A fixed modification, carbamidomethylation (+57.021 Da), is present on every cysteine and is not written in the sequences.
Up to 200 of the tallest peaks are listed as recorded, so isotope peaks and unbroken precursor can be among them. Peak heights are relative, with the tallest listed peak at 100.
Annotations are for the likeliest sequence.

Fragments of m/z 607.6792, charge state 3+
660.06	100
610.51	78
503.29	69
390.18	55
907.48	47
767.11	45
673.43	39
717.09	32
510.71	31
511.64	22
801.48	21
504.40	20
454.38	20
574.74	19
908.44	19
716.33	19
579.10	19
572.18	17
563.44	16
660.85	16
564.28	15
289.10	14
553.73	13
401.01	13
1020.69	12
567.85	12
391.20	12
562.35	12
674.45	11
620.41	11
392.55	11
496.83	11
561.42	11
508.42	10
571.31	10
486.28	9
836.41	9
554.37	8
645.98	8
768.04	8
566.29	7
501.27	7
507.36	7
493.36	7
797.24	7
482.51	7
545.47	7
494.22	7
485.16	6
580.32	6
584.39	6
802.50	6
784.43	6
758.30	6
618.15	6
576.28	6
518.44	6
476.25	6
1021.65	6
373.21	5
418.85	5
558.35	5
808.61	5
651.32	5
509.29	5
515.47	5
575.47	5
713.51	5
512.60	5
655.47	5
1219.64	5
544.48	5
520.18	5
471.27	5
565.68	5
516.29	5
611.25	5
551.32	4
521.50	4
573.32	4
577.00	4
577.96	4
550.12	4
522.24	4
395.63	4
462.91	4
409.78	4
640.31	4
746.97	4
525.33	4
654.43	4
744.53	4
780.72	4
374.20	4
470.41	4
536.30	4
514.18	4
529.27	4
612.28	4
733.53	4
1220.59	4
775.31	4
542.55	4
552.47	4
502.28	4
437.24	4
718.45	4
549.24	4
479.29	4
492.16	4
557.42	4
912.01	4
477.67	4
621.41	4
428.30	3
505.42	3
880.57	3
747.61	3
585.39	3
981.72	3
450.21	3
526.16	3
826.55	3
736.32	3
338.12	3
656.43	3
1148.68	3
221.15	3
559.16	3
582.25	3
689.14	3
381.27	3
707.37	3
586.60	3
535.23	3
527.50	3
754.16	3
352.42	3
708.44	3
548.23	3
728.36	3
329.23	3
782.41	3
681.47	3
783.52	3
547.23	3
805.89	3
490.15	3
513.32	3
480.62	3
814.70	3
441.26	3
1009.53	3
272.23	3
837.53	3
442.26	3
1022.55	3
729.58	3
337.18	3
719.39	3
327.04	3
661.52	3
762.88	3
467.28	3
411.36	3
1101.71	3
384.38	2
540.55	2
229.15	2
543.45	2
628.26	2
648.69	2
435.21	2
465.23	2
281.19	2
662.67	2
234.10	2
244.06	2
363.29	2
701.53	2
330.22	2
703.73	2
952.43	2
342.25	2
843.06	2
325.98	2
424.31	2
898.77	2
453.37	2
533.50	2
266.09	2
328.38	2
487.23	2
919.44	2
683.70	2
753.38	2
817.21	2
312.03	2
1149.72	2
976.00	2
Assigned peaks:
289.10,y2 +NR
390.18,y3 +T
503.29,y4 +L
673.43,y6 +AV
801.48,y7 +Q
507.36,b5
620.41,b6 +L
836.41,b8 +SE
907.48,b9 +A
454.38,b9++
1020.69,b10 +I
510.71,b10++
1148.68,b11 +Q
574.74,b11++
1219.64,b12 +A
610.51,b12++
660.06,b13++ +V
716.33,b14++ +L
767.11,b15++ +T
486.28,y4-NH3
391.20,y3 13C
487.23,y4-NH3 13C
504.40,y4 13C
621.41,b6 13C
674.45,y6 13C
802.50,y7 13C
837.53,b8 13C
908.44,b9 13C
1021.65,b10 13C
1149.72,b11 13C
1220.59,b12 13C
Best candidate: IPPAQLSEAIQAVLTNR, confident, 99%
Modified residues: none | Chemical formula: C80H137N23O25 | Monoisotopic mass: 1820.0156 Da | Matched intensity: 46% | Cleavages seen: 10 of 16 | Observed mass: 1820.016 Da

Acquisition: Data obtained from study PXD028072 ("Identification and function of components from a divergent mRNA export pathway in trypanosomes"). Species of origin: Trypanosoma cruzi Dm28c. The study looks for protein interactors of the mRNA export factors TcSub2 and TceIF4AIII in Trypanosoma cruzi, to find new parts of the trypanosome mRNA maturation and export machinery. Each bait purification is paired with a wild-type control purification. Digestion protease: trypsin. Run on LTQ Orbitrap XL ETD. Fragments were measured at unit resolution, so match them within 0.5 m/z.